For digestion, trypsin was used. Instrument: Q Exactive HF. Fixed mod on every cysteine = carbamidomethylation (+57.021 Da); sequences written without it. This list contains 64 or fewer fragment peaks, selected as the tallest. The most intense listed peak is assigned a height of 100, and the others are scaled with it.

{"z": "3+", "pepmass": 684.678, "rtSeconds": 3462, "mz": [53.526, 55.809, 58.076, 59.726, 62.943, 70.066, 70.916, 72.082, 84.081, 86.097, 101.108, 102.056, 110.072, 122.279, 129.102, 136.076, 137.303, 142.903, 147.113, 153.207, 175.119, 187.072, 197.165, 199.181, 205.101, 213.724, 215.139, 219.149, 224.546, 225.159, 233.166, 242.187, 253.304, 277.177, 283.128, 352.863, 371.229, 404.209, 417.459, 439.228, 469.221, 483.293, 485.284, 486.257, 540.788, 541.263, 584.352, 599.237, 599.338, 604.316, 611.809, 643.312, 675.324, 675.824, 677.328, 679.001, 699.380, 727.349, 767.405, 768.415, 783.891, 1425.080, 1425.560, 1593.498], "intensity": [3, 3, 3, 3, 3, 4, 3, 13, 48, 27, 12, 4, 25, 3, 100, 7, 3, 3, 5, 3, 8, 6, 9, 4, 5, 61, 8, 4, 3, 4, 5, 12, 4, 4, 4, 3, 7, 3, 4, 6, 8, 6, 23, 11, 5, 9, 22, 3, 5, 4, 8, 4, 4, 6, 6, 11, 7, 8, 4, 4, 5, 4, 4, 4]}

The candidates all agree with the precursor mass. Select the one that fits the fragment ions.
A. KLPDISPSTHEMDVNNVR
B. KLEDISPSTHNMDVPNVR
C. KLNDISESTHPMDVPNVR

Candidate B.

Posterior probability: 99%
Assigned peaks: y1 (175.119), y4 (485.284), y5 (584.352), y6 (699.380), y9^2+ (541.263), y13^2+ (727.349), y14^2+ (783.891), b2 (242.187), b3 (371.229), b4 (486.257), b5 (599.338), b11^2+ (611.809), b12^2+ (677.328), y12-NH3^2+ (675.324), b2-NH3 (225.159), a1 (101.108), precursor-NH3^3+ (679.001), immonium P (70.066), immonium V (72.082), immonium K-NH3 (84.081), immonium L/I (86.097), immonium E (102.056), immonium H (110.072), y12-NH3^2+ 13C (675.824)